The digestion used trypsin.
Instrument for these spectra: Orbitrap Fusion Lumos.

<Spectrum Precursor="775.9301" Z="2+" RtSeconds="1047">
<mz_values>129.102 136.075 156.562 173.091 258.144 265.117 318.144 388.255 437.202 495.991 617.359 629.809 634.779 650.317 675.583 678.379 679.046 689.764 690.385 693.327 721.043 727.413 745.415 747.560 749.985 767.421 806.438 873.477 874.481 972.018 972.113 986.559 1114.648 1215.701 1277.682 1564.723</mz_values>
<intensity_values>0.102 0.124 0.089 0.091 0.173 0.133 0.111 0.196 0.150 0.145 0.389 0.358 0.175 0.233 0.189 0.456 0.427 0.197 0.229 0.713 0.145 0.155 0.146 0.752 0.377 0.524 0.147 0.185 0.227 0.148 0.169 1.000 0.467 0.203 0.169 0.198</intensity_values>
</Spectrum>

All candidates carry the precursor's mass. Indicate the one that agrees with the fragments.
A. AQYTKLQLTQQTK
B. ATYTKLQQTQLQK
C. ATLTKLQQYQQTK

(B)

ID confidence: 0.99
Peak annotations: 986.559 y8, 767.421 p-NH3++, 1114.648 y9, 678.379 b6, 617.359 y5, 1215.701 y10, 388.255 y3, 873.477 y7, 258.144 y2-NH3, 727.413 y6-H2O, 437.202 b4, 806.438 b7, 745.415 y6, 265.117 int TY, 136.075 immonium Y, 318.144 b3-H2O, 129.102 y1-H2O, 173.091 b2